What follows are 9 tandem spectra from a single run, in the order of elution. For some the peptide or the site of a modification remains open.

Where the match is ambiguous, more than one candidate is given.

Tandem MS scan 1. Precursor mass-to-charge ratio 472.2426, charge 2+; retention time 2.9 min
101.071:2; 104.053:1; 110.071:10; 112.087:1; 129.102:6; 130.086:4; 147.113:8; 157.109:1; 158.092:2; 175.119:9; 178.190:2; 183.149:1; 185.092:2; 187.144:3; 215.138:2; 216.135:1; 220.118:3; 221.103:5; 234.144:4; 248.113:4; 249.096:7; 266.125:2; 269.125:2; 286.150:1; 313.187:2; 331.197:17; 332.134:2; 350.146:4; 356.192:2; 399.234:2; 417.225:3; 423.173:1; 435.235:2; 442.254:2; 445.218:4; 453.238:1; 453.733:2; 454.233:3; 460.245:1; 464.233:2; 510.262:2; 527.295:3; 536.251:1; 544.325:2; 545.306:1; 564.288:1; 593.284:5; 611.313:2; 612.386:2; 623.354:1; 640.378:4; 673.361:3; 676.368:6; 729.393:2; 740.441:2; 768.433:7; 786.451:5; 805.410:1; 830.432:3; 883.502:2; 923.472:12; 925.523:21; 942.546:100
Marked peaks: nothing assigned
Best match: unidentified

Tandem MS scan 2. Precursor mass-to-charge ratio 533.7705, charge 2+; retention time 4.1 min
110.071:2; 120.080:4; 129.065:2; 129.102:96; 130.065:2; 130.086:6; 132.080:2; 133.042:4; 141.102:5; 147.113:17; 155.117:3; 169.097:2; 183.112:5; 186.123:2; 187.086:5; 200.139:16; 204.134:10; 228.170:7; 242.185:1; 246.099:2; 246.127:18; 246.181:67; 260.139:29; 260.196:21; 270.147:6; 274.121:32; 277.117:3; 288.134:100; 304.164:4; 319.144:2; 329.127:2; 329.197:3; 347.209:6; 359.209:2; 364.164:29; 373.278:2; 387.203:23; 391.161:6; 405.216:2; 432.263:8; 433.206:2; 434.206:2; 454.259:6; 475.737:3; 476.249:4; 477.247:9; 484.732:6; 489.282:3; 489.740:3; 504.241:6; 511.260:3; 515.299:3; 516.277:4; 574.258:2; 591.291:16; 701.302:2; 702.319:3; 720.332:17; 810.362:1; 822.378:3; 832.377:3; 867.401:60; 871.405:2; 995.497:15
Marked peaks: nothing assigned
Best match: no confident match

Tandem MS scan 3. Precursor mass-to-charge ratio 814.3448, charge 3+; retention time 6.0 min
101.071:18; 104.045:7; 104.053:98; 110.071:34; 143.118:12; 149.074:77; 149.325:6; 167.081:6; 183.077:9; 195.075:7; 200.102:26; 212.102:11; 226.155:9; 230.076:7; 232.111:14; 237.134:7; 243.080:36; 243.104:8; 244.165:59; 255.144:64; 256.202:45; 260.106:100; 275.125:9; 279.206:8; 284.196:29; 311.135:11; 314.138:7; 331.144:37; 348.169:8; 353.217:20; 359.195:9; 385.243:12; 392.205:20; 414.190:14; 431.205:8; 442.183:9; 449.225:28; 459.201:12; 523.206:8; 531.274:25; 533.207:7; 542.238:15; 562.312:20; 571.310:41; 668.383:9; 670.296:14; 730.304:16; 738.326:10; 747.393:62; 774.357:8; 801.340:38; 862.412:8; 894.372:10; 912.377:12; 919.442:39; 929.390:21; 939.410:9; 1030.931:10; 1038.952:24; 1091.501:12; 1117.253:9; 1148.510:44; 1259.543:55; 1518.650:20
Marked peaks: nothing assigned
Best match: not identified

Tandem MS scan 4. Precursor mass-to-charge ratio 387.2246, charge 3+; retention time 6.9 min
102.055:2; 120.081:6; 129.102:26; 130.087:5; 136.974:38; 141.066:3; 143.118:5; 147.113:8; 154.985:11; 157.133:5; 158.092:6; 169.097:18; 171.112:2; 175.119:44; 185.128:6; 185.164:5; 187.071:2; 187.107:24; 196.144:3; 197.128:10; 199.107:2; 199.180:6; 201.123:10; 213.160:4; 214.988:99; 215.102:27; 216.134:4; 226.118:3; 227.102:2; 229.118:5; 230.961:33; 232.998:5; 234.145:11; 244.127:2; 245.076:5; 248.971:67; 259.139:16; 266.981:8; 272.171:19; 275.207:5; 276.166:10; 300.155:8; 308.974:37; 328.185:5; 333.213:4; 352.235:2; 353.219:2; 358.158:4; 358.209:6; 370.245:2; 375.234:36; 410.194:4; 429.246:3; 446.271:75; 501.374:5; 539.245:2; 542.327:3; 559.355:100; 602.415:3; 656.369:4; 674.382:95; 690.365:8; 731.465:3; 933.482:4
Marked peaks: 147.113 = y1 +K | 234.145 = y2 +S | 333.213 = y3 +V | 690.365 = y6 +DEL | 933.482 = y8 +DK | 129.102 = y1-H2O | 130.087 = y1-NH3 | 216.134 = y2-H2O | 199.180 = a2 | 102.055 = E immonium
Best match: LLDKDELVSK (0.70)

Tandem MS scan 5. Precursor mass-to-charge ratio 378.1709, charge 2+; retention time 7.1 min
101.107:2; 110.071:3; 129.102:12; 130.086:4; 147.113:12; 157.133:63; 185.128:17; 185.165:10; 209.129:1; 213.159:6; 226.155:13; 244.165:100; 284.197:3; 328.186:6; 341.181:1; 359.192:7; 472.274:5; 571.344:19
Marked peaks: nothing assigned
Best match: not identified

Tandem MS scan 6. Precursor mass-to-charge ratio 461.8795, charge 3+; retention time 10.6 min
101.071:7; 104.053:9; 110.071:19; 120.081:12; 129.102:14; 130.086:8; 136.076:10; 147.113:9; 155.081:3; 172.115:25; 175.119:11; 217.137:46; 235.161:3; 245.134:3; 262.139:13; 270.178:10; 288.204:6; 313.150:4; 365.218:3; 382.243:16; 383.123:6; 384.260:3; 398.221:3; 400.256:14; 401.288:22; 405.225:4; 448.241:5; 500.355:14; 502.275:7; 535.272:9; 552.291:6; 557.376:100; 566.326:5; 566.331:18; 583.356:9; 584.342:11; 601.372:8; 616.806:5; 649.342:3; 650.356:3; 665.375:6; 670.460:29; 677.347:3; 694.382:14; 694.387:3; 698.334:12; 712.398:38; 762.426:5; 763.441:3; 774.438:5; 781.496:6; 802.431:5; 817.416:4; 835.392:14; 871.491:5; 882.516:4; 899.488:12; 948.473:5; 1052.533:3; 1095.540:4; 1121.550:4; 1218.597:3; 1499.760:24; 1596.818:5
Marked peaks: 147.113 = y1 +K | 262.139 = y2 +D | 129.102 = y1-H2O | 130.086 = y1-NH3 | 1121.550 = y9-H2O | 104.053 = M immonium | 110.071 = H immonium | 136.076 = Y immonium
Best match: EDYIHLMGYDK (0.60)

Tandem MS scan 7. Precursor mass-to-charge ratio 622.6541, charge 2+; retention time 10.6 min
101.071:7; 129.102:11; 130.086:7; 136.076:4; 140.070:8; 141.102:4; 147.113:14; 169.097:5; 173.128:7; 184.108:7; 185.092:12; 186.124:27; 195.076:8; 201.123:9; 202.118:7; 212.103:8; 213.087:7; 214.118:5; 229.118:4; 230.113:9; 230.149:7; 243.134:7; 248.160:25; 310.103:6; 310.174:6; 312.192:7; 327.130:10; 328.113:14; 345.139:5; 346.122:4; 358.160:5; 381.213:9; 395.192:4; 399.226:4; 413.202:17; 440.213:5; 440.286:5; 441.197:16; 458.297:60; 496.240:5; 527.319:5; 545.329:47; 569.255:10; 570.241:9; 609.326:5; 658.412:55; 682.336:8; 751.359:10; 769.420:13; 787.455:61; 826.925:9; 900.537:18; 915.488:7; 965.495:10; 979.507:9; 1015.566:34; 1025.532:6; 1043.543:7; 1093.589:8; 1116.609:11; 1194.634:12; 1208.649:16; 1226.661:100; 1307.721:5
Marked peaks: nothing assigned
Best match: no peptide assigned

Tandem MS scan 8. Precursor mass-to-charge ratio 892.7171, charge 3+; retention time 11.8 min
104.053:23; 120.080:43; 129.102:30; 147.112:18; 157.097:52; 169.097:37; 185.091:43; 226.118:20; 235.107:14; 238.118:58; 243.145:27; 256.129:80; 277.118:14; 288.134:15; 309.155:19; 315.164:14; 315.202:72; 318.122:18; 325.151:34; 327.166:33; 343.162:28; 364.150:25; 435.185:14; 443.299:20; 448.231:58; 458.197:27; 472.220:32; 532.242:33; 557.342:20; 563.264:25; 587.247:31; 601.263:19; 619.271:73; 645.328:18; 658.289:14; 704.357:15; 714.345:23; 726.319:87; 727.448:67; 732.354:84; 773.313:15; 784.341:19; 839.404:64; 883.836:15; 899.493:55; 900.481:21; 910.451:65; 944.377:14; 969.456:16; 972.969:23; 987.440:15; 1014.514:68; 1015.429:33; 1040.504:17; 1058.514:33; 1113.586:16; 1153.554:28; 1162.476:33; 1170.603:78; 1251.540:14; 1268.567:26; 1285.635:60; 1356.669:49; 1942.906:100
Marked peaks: nothing assigned
Best match: unknown

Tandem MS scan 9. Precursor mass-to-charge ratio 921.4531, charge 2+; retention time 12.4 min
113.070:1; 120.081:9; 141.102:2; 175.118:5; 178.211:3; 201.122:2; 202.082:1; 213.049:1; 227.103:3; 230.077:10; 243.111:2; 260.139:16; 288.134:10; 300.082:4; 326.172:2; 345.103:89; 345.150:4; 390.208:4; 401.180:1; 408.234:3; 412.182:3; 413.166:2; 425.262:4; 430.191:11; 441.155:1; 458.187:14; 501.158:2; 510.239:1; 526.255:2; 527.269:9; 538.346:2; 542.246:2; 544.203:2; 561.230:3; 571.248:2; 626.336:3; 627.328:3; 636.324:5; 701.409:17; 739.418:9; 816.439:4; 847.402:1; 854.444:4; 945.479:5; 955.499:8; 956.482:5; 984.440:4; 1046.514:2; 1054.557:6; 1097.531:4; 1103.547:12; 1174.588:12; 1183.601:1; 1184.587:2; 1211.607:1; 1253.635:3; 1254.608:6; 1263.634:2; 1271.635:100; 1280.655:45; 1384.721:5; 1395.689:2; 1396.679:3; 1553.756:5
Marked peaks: nothing assigned
Best match: unidentified

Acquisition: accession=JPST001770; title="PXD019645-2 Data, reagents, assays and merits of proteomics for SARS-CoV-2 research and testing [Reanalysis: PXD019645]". Proteins were proteolysed with trypsin. The instrument in this experiment was Orbitrap Fusion Lumos.